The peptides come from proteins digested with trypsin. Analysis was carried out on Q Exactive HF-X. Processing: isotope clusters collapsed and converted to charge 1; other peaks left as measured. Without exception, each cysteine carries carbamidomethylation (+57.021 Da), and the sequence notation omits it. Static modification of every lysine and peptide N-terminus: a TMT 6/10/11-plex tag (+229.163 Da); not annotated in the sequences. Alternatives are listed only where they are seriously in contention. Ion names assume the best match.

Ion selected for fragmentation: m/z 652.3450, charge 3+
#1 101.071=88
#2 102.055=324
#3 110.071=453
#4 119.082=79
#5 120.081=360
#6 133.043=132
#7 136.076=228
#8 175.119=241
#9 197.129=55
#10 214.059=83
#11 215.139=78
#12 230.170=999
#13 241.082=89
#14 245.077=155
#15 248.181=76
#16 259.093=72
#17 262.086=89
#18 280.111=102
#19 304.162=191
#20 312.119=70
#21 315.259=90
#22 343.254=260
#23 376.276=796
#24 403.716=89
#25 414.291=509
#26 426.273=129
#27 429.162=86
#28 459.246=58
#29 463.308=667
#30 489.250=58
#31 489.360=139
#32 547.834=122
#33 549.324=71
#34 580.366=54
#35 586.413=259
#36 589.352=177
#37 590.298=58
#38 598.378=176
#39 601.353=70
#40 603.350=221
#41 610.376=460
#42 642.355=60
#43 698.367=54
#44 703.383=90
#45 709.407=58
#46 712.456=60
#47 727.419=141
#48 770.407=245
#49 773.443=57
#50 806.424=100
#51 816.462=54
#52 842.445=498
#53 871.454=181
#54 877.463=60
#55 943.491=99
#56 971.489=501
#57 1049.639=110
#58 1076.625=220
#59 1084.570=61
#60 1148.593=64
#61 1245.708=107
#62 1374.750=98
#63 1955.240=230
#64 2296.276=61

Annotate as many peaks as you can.
376.276 → y1
463.308 → y2
610.376 → y3
770.407 → y4
871.454 → y5
343.254 → b1
414.291 → b2
598.378 → b4
727.419 → b5
842.445 → b6
971.489 → b7
1084.570 → b8
580.366 → b4-H2O
709.407 → b5-H2O
315.259 → a1
943.491 → a7
197.129 → internal LT-H2O
215.139 → internal LT
245.077 → internal ED
262.086 → internal TC
429.162 → internal PSED
102.055 → immonium E
120.081 → immonium F
133.043 → immonium C(cam)
230.170 → cleaved tag

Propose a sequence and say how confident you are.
{"LAPSEDELTCFSK": "firm, 99%"}